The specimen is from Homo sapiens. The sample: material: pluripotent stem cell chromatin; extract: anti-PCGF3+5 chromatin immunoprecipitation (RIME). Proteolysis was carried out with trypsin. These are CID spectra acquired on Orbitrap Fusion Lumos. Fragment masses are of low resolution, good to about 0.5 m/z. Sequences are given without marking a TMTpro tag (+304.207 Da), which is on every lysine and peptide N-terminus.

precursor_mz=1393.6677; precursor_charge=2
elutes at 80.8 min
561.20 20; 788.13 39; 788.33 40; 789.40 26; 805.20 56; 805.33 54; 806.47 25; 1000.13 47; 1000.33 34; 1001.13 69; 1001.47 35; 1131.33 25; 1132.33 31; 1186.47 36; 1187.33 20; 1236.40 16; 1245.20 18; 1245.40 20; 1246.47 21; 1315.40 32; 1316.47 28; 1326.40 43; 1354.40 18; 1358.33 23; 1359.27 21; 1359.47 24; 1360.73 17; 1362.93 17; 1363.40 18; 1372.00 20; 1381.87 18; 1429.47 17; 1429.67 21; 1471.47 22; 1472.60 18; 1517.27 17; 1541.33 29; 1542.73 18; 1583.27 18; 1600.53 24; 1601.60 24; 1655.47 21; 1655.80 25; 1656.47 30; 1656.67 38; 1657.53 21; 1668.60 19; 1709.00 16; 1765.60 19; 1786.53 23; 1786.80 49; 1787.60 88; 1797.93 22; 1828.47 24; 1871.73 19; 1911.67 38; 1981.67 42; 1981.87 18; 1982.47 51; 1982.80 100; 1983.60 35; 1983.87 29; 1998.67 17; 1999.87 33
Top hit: EQQN(+0.98)AFYEILNMPN(+0.98)LNEEQR (prob. 0.45); or EQQN(+0.98)AFYEILNMPNLN(+0.98)EEQR (prob. 0.20); or EQ(+0.98)QNAFYEILNMPN(+0.98)LNEEQR (prob. 0.05); or EQQ(+0.98)NAFYEILNMPN(+0.98)LNEEQR (prob. 0.05)
Annotated peaks for the first candidate:
561.20 20 "y4"; 788.13 39 "unknown"; 788.33 40 "y6"; 789.40 26 "y6+i"; 805.20 56 "b4"; 805.33 54 "unknown"; 806.47 25 "unknown"; 1000.13 47 "y8"; 1000.33 34 "unknown"; 1001.13 69 "unknown"; 1001.47 35 "unknown"; 1131.33 25 "y9"; 1132.33 31 "unknown"; 1186.47 36 "b7"; 1187.33 20 "b7+i"; 1236.40 16 "unknown"; 1245.20 18 "unknown"; 1245.40 20 "y10"; 1246.47 21 "unknown"; 1315.40 32 "b8"; 1316.47 28 "b8+i"; 1326.40 43 "unknown"; 1354.40 18 "unknown"; 1358.33 23 "y11"; 1359.27 21 "y11+i"; 1359.47 24 "unknown"; 1360.73 17 "unknown"; 1362.93 17 "unknown"; 1363.40 18 "unknown"; 1372.00 20 "unknown"; 1381.87 18 "unknown"; 1429.47 17 "unknown"; 1429.67 21 "unknown"; 1471.47 22 "y12"; 1472.60 18 "y12+i"; 1517.27 17 "unknown"; 1541.33 29 "unknown"; 1542.73 18 "unknown"; 1583.27 18 "unknown"; 1600.53 24 "y13"; 1601.60 24 "y13+i"; 1655.47 21 "unknown"; 1655.80 25 "b11"; 1656.47 30 "unknown"; 1656.67 38 "unknown"; 1657.53 21 "unknown"; 1668.60 19 "unknown"; 1709.00 16 "unknown"; 1765.60 19 "unknown"; 1786.53 23 "unknown"; 1786.80 49 "b12"; 1787.60 88 "unknown"; 1797.93 22 "unknown"; 1828.47 24 "unknown"; 1871.73 19 "unknown"; 1911.67 38 "unknown"; 1981.67 42 "y16"; 1981.87 18 "unknown"; 1982.47 51 "unknown"; 1982.80 100 "unknown"; 1983.60 35 "unknown"; 1983.87 29 "unknown"; 1998.67 17 "b14"; 1999.87 33 "unknown"